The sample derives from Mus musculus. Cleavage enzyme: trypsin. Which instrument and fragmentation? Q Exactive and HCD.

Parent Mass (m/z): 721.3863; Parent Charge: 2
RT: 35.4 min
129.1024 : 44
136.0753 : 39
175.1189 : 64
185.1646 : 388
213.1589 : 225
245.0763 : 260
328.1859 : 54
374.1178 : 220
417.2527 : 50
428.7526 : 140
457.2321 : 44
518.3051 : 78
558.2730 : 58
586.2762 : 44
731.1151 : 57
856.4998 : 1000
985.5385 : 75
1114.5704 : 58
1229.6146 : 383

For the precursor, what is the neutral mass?
The neutral mass is 1440.758 Da, from (m/z − 1.00728) × 2.

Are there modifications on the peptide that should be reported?
Yes. Modification list: a diglycine remnant of ubiquitin on K10.

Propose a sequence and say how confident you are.
LVDEEPQLTK(+114.04)R
P(correct): 99%

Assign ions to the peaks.
856.4998 is y6; 185.1646 is a2; 1229.6146 is y9; 245.0763 is int. DE; 213.1589 is b2; 374.1178 is int. DEE; 428.7526 is y6++; 518.3051 is y3; 985.5385 is y7; 175.1189 is y1; 1114.5704 is y8; 558.2730 is a5; 328.1859 is b3; 417.2527 is y2; 586.2762 is b5; 457.2321 is b4

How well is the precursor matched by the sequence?
The deviation from the calculated m/z of 721.3859 is +0.5 ppm.